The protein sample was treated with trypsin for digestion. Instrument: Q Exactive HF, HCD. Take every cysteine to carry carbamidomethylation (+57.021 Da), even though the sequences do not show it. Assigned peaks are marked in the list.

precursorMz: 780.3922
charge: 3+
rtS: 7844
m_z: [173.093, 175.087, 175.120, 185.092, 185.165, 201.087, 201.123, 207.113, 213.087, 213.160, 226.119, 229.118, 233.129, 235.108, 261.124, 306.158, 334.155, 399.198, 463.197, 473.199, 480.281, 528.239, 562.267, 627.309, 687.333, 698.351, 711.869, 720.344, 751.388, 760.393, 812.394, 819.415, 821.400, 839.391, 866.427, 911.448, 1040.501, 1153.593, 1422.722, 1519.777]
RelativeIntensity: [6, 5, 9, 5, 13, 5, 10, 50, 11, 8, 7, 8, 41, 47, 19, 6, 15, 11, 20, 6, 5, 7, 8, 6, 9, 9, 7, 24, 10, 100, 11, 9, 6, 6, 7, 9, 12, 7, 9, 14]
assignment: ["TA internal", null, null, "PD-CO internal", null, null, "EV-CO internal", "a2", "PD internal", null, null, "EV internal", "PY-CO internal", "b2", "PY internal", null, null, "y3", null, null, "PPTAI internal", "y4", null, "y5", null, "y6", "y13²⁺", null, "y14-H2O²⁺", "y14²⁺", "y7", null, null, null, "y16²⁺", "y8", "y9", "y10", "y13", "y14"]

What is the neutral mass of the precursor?
2338.155 Da; that is (m/z − 1.00728) times 3.

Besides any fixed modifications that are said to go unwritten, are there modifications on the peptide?
None to report.

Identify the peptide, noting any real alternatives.
AYLPYPDPPTAIEVNAVEHDK
Confidence: confident